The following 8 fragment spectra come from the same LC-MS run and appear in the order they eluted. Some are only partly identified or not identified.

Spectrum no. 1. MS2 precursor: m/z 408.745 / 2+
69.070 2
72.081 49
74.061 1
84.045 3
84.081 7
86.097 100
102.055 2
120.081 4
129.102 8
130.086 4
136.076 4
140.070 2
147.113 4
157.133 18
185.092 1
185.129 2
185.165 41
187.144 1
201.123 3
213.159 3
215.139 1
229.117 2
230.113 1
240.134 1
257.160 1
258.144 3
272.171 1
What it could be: {"VIDLTQK": 0.75}
Precursor neutral mass: 815.475 Da
Fragment matches:
69.070 2 unassigned
72.081 49 immonium V
74.061 1 immonium T
84.045 3 immonium Q-NH3
84.081 7 immonium K-NH3
86.097 100 immonium L/I
102.055 2 unassigned
120.081 4 unassigned
129.102 8 y1-H2O
130.086 4 y1-NH3
136.076 4 unassigned
140.070 2 unassigned
147.113 4 y1
157.133 18 unassigned
185.092 1 unassigned
185.129 2 unassigned
185.165 41 a2
187.144 1 int. LT-CO
201.123 3 int. ID-CO
213.159 3 b2
215.139 1 int. LT
229.117 2 int. ID
230.113 1 int. TQ
240.134 1 unassigned
257.160 1 y2-H2O
258.144 3 y2-NH3
272.171 1 unassigned

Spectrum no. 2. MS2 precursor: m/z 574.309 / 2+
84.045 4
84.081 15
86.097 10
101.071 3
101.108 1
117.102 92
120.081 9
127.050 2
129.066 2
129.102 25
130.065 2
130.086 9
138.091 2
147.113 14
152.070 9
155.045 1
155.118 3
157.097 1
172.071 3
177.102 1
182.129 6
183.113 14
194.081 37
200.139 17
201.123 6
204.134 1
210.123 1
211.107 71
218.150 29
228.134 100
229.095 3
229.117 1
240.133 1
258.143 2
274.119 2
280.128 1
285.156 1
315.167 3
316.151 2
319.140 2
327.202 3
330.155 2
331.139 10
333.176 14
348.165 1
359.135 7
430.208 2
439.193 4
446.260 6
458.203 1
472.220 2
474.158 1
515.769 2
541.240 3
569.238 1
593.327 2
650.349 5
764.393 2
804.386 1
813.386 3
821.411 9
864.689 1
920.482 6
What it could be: {"VQVGNGFIDAK": 0.99}
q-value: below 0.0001
Precursor neutral mass: 1146.603 Da
Fragment matches:
84.045 4 immonium Q-NH3
84.081 15 immonium K-NH3
86.097 10 immonium L/I
101.071 3 immonium Q
101.108 1 immonium K
117.102 92 unassigned
120.081 9 immonium F
127.050 2 unassigned
129.066 2 unassigned
129.102 25 y1-H2O
130.065 2 unassigned
130.086 9 y1-NH3
138.091 2 unassigned
147.113 14 y1
152.070 9 unassigned
155.045 1 unassigned
155.118 3 unassigned
157.097 1 int. VG
172.071 3 int. GN
177.102 1 unassigned
182.129 6 unassigned
183.113 14 unassigned
194.081 37 unassigned
200.139 17 a2
201.123 6 y2-NH3
204.134 1 unassigned
210.123 1 b2-H2O
211.107 71 b2-NH3
218.150 29 y2
228.134 100 b2
229.095 3 unassigned
229.117 1 int. ID
240.133 1 unassigned
258.143 2 unassigned
274.119 2 unassigned
280.128 1 unassigned
285.156 1 int. QVG
315.167 3 y3-H2O
316.151 2 y3-NH3
319.140 2 int. NGF
327.202 3 b3
330.155 2 unassigned
331.139 10 unassigned
333.176 14 y3
348.165 1 unassigned
359.135 7 unassigned
430.208 2 unassigned
439.193 4 unassigned
446.260 6 y4
458.203 1 unassigned
472.220 2 unassigned
474.158 1 unassigned
515.769 2 y10-H2O²⁺
541.240 3 unassigned
569.238 1 unassigned
593.327 2 y5
650.349 5 y6
764.393 2 y7
804.386 1 y8-NH3
813.386 3 unassigned
821.411 9 y8
864.689 1 unassigned
920.482 6 y9

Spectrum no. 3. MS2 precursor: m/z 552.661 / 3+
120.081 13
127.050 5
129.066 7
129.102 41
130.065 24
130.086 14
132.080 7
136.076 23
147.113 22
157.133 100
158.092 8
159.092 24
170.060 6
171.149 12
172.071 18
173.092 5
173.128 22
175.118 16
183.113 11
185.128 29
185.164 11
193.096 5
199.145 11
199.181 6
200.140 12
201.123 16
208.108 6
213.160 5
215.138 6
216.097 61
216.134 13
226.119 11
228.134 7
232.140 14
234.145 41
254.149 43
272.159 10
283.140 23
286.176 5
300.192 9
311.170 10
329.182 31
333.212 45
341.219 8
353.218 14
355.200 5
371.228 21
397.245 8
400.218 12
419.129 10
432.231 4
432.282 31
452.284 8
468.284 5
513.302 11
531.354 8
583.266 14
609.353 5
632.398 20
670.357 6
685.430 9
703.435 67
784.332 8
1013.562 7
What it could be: {"AITNLIGNGVATVVVSK": 0.99}
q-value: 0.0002
Precursor neutral mass: 1654.961 Da
Fragment matches:
120.081 13 unassigned
127.050 5 unassigned
129.066 7 unassigned
129.102 41 y1-H2O
130.065 24 unassigned
130.086 14 y1-NH3
132.080 7 unassigned
136.076 23 unassigned
147.113 22 y1
157.133 100 a2
158.092 8 unassigned
159.092 24 unassigned
170.060 6 unassigned
171.149 12 int. VV-CO
172.071 18 int. GN
173.092 5 int. AT
173.128 22 int. TV-CO
175.118 16 unassigned
183.113 11 int. TV-H2O
185.128 29 b2
185.164 11 unassigned
193.096 5 unassigned
199.145 11 int. VV
199.181 6 unassigned
200.140 12 int. NL-CO
201.123 16 int. TV
208.108 6 unassigned
213.160 5 unassigned
215.138 6 int. IT
216.097 61 int. TN
216.134 13 y2-H2O
226.119 11 unassigned
228.134 7 int. NL
232.140 14 unassigned
234.145 41 y2
254.149 43 int. VAT-H2O
272.159 10 int. VAT
283.140 23 unassigned
286.176 5 b3
300.192 9 int. TVV
311.170 10 int. ITN-H2O
329.182 31 int. ITN
333.212 45 y3
341.219 8 int. NLI
353.218 14 unassigned
355.200 5 unassigned
371.228 21 int. VATV
397.245 8 unassigned
400.218 12 b4
419.129 10 unassigned
432.231 4 unassigned
432.282 31 y4
452.284 8 unassigned
468.284 5 unassigned
513.302 11 b5
531.354 8 y5
583.266 14 unassigned
609.353 5 unassigned
632.398 20 y6
670.357 6 unassigned
685.430 9 y7-H2O
703.435 67 y7
784.332 8 unassigned
1013.562 7 y11-NH3

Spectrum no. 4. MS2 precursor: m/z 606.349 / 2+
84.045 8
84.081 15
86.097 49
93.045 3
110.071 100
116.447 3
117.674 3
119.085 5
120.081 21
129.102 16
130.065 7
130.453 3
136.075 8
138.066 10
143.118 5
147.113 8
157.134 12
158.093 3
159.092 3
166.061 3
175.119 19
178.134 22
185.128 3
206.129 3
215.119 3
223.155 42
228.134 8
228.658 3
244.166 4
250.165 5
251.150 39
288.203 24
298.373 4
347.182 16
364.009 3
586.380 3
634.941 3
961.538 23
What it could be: {"HLNLFGLEIR": 0.90}
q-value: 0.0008
Precursor neutral mass: 1210.683 Da
Fragment matches:
84.045 8 immonium E-H2O
84.081 15 unassigned
86.097 49 immonium L/I
93.045 3 unassigned
110.071 100 immonium H
116.447 3 unassigned
117.674 3 unassigned
119.085 5 unassigned
120.081 21 immonium F
129.102 16 unassigned
130.065 7 unassigned
130.453 3 unassigned
136.075 8 unassigned
138.066 10 unassigned
143.118 5 unassigned
147.113 8 unassigned
157.134 12 unassigned
158.093 3 y1-NH3
159.092 3 unassigned
166.061 3 unassigned
175.119 19 y1
178.134 22 unassigned
185.128 3 unassigned
206.129 3 unassigned
215.119 3 unassigned
223.155 42 a2
228.134 8 int. LN
228.658 3 unassigned
244.166 4 unassigned
250.165 5 unassigned
251.150 39 b2
288.203 24 y2
298.373 4 unassigned
347.182 16 b3-H2O
364.009 3 unassigned
586.380 3 unassigned
634.941 3 unassigned
961.538 23 y8

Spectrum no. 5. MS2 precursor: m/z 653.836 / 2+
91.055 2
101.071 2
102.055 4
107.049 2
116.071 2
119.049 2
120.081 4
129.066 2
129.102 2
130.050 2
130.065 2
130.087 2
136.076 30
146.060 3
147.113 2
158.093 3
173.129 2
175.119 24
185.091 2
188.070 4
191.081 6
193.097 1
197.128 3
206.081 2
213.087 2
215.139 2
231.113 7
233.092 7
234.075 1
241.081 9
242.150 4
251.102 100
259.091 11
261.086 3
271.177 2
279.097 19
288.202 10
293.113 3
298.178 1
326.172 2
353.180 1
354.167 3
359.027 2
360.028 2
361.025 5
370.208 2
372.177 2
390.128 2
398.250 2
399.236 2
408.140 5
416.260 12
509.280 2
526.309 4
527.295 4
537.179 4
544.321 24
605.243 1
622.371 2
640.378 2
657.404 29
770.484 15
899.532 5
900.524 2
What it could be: {"DYEEILQQLR": 0.99}
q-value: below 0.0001
Precursor neutral mass: 1305.657 Da
Fragment matches:
91.055 2 unassigned
101.071 2 immonium Q
102.055 4 immonium E
107.049 2 unassigned
116.071 2 unassigned
119.049 2 unassigned
120.081 4 unassigned
129.066 2 unassigned
129.102 2 unassigned
130.050 2 unassigned
130.065 2 unassigned
130.087 2 unassigned
136.076 30 immonium Y
146.060 3 unassigned
147.113 2 unassigned
158.093 3 y1-NH3
173.129 2 unassigned
175.119 24 y1
185.091 2 unassigned
188.070 4 unassigned
191.081 6 unassigned
193.097 1 unassigned
197.128 3 unassigned
206.081 2 unassigned
213.087 2 unassigned
215.139 2 unassigned
231.113 7 unassigned
233.092 7 unassigned
234.075 1 unassigned
241.081 9 int. EE-H2O
242.150 4 int. LQ
251.102 100 a2
259.091 11 int. EE
261.086 3 b2-H2O
271.177 2 y2-NH3
279.097 19 b2
288.202 10 y2
293.113 3 int. YE
298.178 1 unassigned
326.172 2 unassigned
353.180 1 unassigned
354.167 3 int. EEI-H2O
359.027 2 unassigned
360.028 2 unassigned
361.025 5 unassigned
370.208 2 int. LQQ
372.177 2 int. EEI
390.128 2 b3-H2O
398.250 2 y3-H2O
399.236 2 y3-NH3
408.140 5 b3
416.260 12 y3
509.280 2 unassigned
526.309 4 y4-H2O
527.295 4 y4-NH3
537.179 4 b4
544.321 24 y4
605.243 1 unassigned
622.371 2 unassigned
640.378 2 y5-NH3
657.404 29 y5
770.484 15 y6
899.532 5 y7
900.524 2 unassigned

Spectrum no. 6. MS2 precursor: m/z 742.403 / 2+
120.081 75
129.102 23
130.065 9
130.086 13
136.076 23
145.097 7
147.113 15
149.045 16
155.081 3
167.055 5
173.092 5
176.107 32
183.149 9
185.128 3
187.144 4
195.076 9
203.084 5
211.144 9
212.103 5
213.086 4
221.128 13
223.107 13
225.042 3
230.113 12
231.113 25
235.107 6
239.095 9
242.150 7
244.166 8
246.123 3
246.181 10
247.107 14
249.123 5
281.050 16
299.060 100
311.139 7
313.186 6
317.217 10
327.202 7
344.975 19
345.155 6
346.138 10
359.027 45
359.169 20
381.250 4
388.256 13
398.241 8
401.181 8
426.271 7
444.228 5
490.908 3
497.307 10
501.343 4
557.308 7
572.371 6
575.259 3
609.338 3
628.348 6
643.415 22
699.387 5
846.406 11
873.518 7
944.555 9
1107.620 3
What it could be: {"FTQYAMVAALAAVK": 0.99}
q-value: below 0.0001
Precursor neutral mass: 1482.791 Da
Fragment matches:
120.081 75 immonium F
129.102 23 y1-H2O
130.065 9 unassigned
130.086 13 y1-NH3
136.076 23 immonium Y
145.097 7 unassigned
147.113 15 y1
149.045 16 unassigned
155.081 3 unassigned
167.055 5 unassigned
173.092 5 unassigned
176.107 32 unassigned
183.149 9 unassigned
185.128 3 unassigned
187.144 4 unassigned
195.076 9 unassigned
203.084 5 unassigned
211.144 9 unassigned
212.103 5 unassigned
213.086 4 unassigned
221.128 13 a2
223.107 13 unassigned
225.042 3 unassigned
230.113 12 unassigned
231.113 25 b2-H2O
235.107 6 unassigned
239.095 9 unassigned
242.150 7 int. VAA
244.166 8 unassigned
246.123 3 unassigned
246.181 10 y2
247.107 14 unassigned
249.123 5 b2
281.050 16 unassigned
299.060 100 unassigned
311.139 7 unassigned
313.186 6 unassigned
317.217 10 y3
327.202 7 int. AALA
344.975 19 unassigned
345.155 6 unassigned
346.138 10 unassigned
359.027 45 unassigned
359.169 20 b3-H2O
381.250 4 unassigned
388.256 13 y4
398.241 8 unassigned
401.181 8 unassigned
426.271 7 unassigned
444.228 5 unassigned
490.908 3 unassigned
497.307 10 unassigned
501.343 4 y5
557.308 7 unassigned
572.371 6 y6
575.259 3 unassigned
609.338 3 unassigned
628.348 6 unassigned
643.415 22 y7
699.387 5 unassigned
846.406 11 unassigned
873.518 7 y9
944.555 9 y10
1107.620 3 y11

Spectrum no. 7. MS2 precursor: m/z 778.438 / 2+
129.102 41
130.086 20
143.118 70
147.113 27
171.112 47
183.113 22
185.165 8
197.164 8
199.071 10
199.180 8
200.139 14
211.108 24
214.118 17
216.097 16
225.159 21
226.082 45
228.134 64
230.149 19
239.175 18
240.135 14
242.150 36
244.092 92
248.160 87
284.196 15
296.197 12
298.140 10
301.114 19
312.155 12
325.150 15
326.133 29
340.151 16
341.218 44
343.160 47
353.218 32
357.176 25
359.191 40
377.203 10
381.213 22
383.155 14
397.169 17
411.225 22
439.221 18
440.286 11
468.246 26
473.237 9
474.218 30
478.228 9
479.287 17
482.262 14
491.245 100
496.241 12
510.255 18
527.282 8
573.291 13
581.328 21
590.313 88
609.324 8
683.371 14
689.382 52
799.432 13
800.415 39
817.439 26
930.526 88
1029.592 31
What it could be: {"GLLNEVLQVVNETK": 0.99}
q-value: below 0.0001
Precursor neutral mass: 1554.861 Da
Fragment matches:
129.102 41 y1-H2O
130.086 20 y1-NH3
143.118 70 a2
147.113 27 y1
171.112 47 b2
183.113 22 unassigned
185.165 8 unassigned
197.164 8 unassigned
199.071 10 unassigned
199.180 8 unassigned
200.139 14 int. LN-CO
211.108 24 unassigned
214.118 17 int. VN
216.097 16 int. NE-CO
225.159 21 unassigned
226.082 45 int. NE-H2O
228.134 64 int. LN
230.149 19 y2-H2O
239.175 18 unassigned
240.135 14 unassigned
242.150 36 int. LQ
244.092 92 int. NE
248.160 87 y2
284.196 15 b3
296.197 12 unassigned
298.140 10 unassigned
301.114 19 unassigned
312.155 12 unassigned
325.150 15 int. NEV-H2O
326.133 29 unassigned
340.151 16 unassigned
341.218 44 int. LLN
343.160 47 int. NEV
353.218 32 unassigned
357.176 25 int. LNE
359.191 40 y3-H2O
377.203 10 y3
381.213 22 b4-NH3
383.155 14 unassigned
397.169 17 unassigned
411.225 22 unassigned
439.221 18 unassigned
440.286 11 int. VLQV
468.246 26 unassigned
473.237 9 y4-H2O
474.218 30 y4-NH3
478.228 9 unassigned
479.287 17 unassigned
482.262 14 unassigned
491.245 100 y4
496.241 12 unassigned
510.255 18 b5-NH3
527.282 8 b5
573.291 13 y5-NH3
581.328 21 unassigned
590.313 88 y5
609.324 8 b6-NH3
683.371 14 unassigned
689.382 52 y6
799.432 13 y7-H2O
800.415 39 y7-NH3
817.439 26 y7
930.526 88 y8
1029.592 31 y9

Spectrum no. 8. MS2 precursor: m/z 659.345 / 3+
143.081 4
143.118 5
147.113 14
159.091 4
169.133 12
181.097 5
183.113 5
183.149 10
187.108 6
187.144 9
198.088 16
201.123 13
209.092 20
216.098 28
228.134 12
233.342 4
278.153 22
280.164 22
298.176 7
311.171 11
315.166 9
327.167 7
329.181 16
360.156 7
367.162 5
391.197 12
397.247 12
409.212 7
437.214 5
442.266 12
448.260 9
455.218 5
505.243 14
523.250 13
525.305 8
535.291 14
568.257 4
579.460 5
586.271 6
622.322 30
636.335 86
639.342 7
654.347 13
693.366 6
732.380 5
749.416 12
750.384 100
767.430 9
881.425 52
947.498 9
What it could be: {"EPVTNLINTLMGASSGLMK": 0.99}
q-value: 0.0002
Precursor neutral mass: 1975.013 Da
Fragment matches:
143.081 4 unassigned
143.118 5 unassigned
147.113 14 y1
159.091 4 unassigned
169.133 12 unassigned
181.097 5 unassigned
183.113 5 int. VT-H2O
183.149 10 unassigned
187.108 6 unassigned
187.144 9 unassigned
198.088 16 int. TN-H2O
201.123 13 int. VT
209.092 20 b2-H2O
216.098 28 int. TN
228.134 12 int. NL
233.342 4 unassigned
278.153 22 y2
280.164 22 unassigned
298.176 7 a3
311.171 11 int. TNL-H2O
315.166 9 int. VTN
327.167 7 unassigned
329.181 16 int. TNL
360.156 7 unassigned
367.162 5 unassigned
391.197 12 unassigned
397.247 12 unassigned
409.212 7 b4-H2O
437.214 5 unassigned
442.266 12 int. TNLI
448.260 9 y4
455.218 5 unassigned
505.243 14 unassigned
523.250 13 b5-H2O
525.305 8 int. PVTNL
535.291 14 y5
568.257 4 unassigned
579.460 5 unassigned
586.271 6 unassigned
622.322 30 y6
636.335 86 b6-H2O
639.342 7 unassigned
654.347 13 b6
693.366 6 y7
732.380 5 y8-H2O
749.416 12 b7-H2O
750.384 100 y8
767.430 9 b7
881.425 52 y9
947.498 9 unassigned

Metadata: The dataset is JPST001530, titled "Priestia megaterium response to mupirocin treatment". Biological source: Priestia megaterium NBRC 15308 = ATCC 14581. The study examines the expression of two isoleucyl-tRNA synthetase genes (ileS1, constitutive; ileS2, stress-induced and conferring mupirocin resistance) in Priestia megaterium. Cells were grown under control conditions and with mupirocin, and their proteomes were analysed. Recorded for this sample: strain: NBRC 15308 (ATCC 14581). Proteolysis: trypsin. Recorded on Q Exactive.